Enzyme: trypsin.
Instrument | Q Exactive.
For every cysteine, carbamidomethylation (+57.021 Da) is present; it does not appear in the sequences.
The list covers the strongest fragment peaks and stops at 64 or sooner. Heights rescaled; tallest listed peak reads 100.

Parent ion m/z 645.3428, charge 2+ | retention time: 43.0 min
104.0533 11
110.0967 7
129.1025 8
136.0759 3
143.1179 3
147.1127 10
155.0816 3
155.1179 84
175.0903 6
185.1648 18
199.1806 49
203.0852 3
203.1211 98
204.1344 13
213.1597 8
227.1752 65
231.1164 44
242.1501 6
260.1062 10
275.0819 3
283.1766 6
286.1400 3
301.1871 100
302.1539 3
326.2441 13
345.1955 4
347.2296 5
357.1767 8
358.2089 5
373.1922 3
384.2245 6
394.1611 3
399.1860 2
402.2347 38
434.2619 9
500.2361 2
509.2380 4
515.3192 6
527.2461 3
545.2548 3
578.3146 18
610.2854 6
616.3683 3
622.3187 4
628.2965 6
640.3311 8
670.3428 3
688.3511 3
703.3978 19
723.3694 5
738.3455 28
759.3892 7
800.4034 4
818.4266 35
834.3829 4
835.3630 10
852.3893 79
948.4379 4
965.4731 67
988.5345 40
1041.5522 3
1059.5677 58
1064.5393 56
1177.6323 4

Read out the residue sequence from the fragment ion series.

With m/z 645.3428 and charge 2+, the precursor has a neutral mass of 1288.671 Da.

Beginning at water plus a proton (19.018), read the y ions from the C-terminus:
y1 147.1127: +128.0949 = K
y2 204.1344: +57.0217 = G
y3 301.1871: +97.0527 = P
y4 402.2347: +101.0476 = T
y5 515.3192: +113.0845 = L/I
y6 616.3683: +101.0491 = T
y7 703.3978: +87.0295 = S
y8 818.4266: +115.0288 = D
y10 988.5345: +170.1079 = possibly A + V, or G + L/I (order not shown)
y11 1059.5677: +71.0332 = A
From the last y ion to the whole peptide (MH+): 230.11 = possibly M + V (order not shown)

b series | from N-terminus | start H+ (1.007):
b2 231.1164: +230.1091 = possibly E + T, or M + V (order not shown)
b3 302.1539: +71.0375 = A

Result: [230.1091 Da]A[170.1079 Da]DSTLTPGK, incomplete where a mass is shown. L = Leu or Ile.

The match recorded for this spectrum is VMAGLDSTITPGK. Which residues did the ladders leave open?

230.1091 Da is VM, whose residues add up to 230.109.
170.1079 Da is GL, whose residues add up to 170.106.
Peptide mass: 1288.670 Da (calculated).

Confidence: confident
Labelled peaks: [(301.19, "y3"), (203.12, "a2"), (1059.57, "y11"), (231.12, "b2"), (988.53, "y10"), (402.23, "y4"), (818.43, "y8"), (703.40, "y7"), (204.13, "y2"), (104.05, "imm. M"), (260.11, "internal-MAG"), (147.11, "y1"), (357.18, "internal-AGLD"), (129.10, "y1-H2O"), (175.09, "internal-MA-CO"), (283.18, "y3-H2O"), (384.22, "y4-H2O"), (515.32, "y5"), (242.15, "internal-AGL"), (616.37, "y6"), (203.09, "internal-MA"), (286.14, "internal-GLD"), (373.19, "internal-MAGL"), (302.15, "b3"), (155.08, "internal-PG"), (1041.55, "y11-H2O")]
Likely also present: ILVINCGSSSLK/2 at m/z 645.86, with b2 227.18, b3 326.24, y3 347.23, y4 434.26, y6 578.31, y7 738.35, y8 852.39, y9 965.47, y10 1064.54, y11 1177.63